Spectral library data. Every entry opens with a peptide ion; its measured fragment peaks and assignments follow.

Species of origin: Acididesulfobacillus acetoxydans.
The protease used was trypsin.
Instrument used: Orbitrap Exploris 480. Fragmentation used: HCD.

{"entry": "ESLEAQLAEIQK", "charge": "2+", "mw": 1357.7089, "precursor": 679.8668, "msms": {"102.056": [25, "a1"],"104.054": 11,"110.072": 19,"120.082": 20,"129.103": [100, "y1-H2O"],"130.087": [22, "y1-NH3"],"136.077": 27,"143.119": 38,"147.114": [32, "y1"],"157.098": 12,"171.114": 24,"185.094": 12,"186.089": 11,"189.089": [11, "a2"],"199.073": [14, "b2-H2O"],"199.182": 71,"201.125": 18,"215.141": 15,"227.177": 47,"229.119": 13,"242.154": 9,"243.136": 12,"249.160": 10,"258.148": [15, "y2-NH3"],"260.199": 11,"312.158": [16, "b3-H2O"],"388.259": [18, "y3"],"401.277": 11,"441.200": [13, "b4-H2O"],"441.275": 11,"517.305": [10, "y4"],"539.249": 9,"588.338": [18, "y5"],"642.315": 10,"656.332": 10,"668.369": 11,"677.887": 10,"686.386": 14,"701.423": [25, "y6"],"733.401": 17,"734.427": 11,"736.873": 12,"741.917": 32,"742.434": 19,"778.433": 20,"798.469": 21,"798.984": 19,"812.452": [13, "y7-NH3"],"821.458": 12,"829.479": [16, "y7"],"855.453": 12,"856.503": 12,"856.994": 25,"900.524": [25, "y8"],"906.037": 32,"906.536": 49,"927.512": 17,"948.497": 20,"1020.543": 13,"1029.554": [21, "y9"],"1030.582": 17,"1104.587": 12,"1105.581": 12,"1133.601": 15}}
Certainty: 0.99

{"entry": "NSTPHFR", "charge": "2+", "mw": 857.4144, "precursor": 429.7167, "msms": {"102.055": 5,"129.067": 2,"129.103": 11,"141.103": 2,"143.119": 7,"156.078": 2,"157.062": 4,"157.134": 5,"171.078": 3,"174.088": [11, "a2"],"175.120": [9, "y1"],"184.073": [3, "b2-H2O"],"202.083": [15, "b2"],"208.110": 5,"223.082": 3,"230.129": 7,"235.120": [6, "internal PH"],"258.111": 2,"268.095": 2,"278.655": [23, "y4 2+"],"285.120": [7, "b3-H2O"],"320.173": [14, "y5-H2O 2+"],"322.189": [9, "y2"],"329.180": [4, "y5 2+"],"329.676": 3,"332.671": 3,"346.669": 5,"354.685": 4,"355.181": 2,"368.682": 6,"372.693": [2, "y6 2+"],"377.687": 2,"381.675": 2,"382.189": [2, "internal PHF"],"394.199": 3,"394.689": 4,"400.199": 2,"403.194": 3,"403.691": 3,"412.203": 4,"412.695": 2,"416.229": 3,"420.714": [4, "p-H2O 2+"],"421.206": [7, "p-NH3 2+"],"442.221": [3, "y3-NH3"],"459.249": [12, "y3"],"462.567": 2,"473.742": 2,"505.583": 4,"505.915": 3,"537.792": 2,"539.275": [5, "y4-NH3"],"556.302": [100, "y4"],"573.309": 4,"613.321": 4,"633.314": 3,"637.831": 3,"657.351": [18, "y5"],"658.343": 9,"659.336": 2,"687.310": 5,"690.335": 3,"744.382": [11, "y6"],"754.368": 12}}
Certainty: 0.99

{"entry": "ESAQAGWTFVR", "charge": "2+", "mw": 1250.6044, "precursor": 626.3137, "msms": {"101.071": [7, "imm Q"],"104.053": 10,"120.081": [5, "imm F"],"129.103": 12,"136.077": 4,"146.064": 9,"147.114": 5,"159.093": [4, "imm W"],"173.129": 37,"175.120": [11, "y1"],"183.150": 40,"185.093": 3,"187.108": 5,"189.088": [3, "a2"],"191.086": 14,"199.073": [3, "b2-H2O"],"200.104": 6,"200.140": 3,"201.124": 8,"207.114": 4,"211.145": 25,"217.084": [3, "b2"],"219.081": 9,"224.104": 4,"258.147": 3,"270.109": [3, "b3-H2O"],"276.158": 3,"287.136": 6,"298.123": 6,"298.181": 3,"303.179": 4,"333.194": 3,"358.216": 4,"398.170": [6, "b4-H2O"],"421.258": [3, "y3"],"434.220": 5,"473.242": 6,"509.748": 4,"517.761": 64,"522.306": [9, "y4"],"545.250": 3,"561.277": 5,"562.279": 25,"677.306": 34,"708.388": [5, "y5"],"730.874": 8,"765.407": [23, "y6"],"806.409": 4,"807.357": 3,"824.376": 100,"826.435": 5,"830.414": 3,"836.446": [24, "y7"],"838.442": 3,"838.910": 11,"839.415": 13,"937.461": 36,"947.467": 5,"964.506": [5, "y8"],"992.489": 5,"1018.488": 3,"1034.515": 39,"1036.540": 3,"1121.556": 9}}
Certainty: 0.99

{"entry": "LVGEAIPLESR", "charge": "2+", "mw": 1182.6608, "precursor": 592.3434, "msms": {"101.071": 3,"102.056": [4, "imm E"],"107.950": 3,"110.072": 4,"120.082": 4,"129.103": 49,"136.076": 5,"144.081": 7,"147.114": 4,"159.077": 4,"175.120": [14, "y1"],"185.166": [54, "a2"],"187.072": 8,"200.141": 4,"213.161": [22, "b2"],"219.151": 3,"242.187": [4, "a3"],"244.130": 4,"258.110": [10, "internal GEA"],"262.153": [9, "y2"],"270.183": [6, "b3"],"285.156": 3,"301.186": 8,"357.175": 4,"357.219": 4,"371.189": 6,"399.229": [4, "b4"],"403.231": 5,"426.199": 3,"442.268": [4, "a5"],"458.311": 3,"470.262": [7, "b5"],"516.316": 4,"520.290": 4,"536.314": 20,"541.303": 4,"574.314": 4,"582.837": 3,"583.320": [7, "y5-H2O"],"584.309": [7, "y5-NH3"],"586.370": 7,"598.356": 4,"601.333": [78, "y5"],"644.377": 10,"699.456": 9,"714.418": [15, "y6"],"715.414": 38,"785.453": [24, "y7"],"826.546": 8,"828.501": 15,"885.521": 10,"914.495": [6, "y8"],"924.511": 3,"938.471": 4,"943.526": 50,"953.507": [3, "y9-H2O"],"955.512": 3,"956.527": 3,"971.521": [100, "y9"],"971.779": 3,"999.566": 6,"1022.553": 3,"1070.584": [6, "y10"],"1071.604": 5}}
Certainty: 0.99